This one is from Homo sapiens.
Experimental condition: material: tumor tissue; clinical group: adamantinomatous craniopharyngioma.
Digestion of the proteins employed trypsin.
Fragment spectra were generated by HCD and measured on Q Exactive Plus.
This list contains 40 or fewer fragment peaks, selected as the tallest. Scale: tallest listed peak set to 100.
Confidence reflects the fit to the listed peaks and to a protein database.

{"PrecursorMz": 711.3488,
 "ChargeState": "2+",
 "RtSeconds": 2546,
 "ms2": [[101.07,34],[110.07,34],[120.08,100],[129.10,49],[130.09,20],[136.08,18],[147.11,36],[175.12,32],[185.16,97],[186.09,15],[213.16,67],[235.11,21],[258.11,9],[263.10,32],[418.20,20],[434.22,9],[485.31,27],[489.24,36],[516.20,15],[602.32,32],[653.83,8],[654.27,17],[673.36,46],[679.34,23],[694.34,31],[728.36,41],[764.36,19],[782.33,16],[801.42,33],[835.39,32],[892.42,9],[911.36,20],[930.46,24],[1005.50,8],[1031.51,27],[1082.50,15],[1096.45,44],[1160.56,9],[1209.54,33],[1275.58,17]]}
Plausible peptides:
#1 IVLGQEQDS(+27.99)YGGK [85%]
#2 other [15%]
Molecular formula: C61H96N16O23; Theoretical neutral mass: 1420.6834 Da; Mass error: -0.3 ppm; Share of listed intensity explained: 38%; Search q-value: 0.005; Protein: Serum amyloid P-component (APCS, P02743)
Matched peaks: 101.07 -> immonium Q, 129.10 -> y1-H2O, 130.09 -> y1-NH3, 136.08 -> immonium Y, 147.11 -> y1, 185.16 -> a2, 213.16 -> b2, 654.27 -> y6, 782.33 -> y7, 1096.45 -> y10, 1209.54 -> y11, 1275.58 -> b12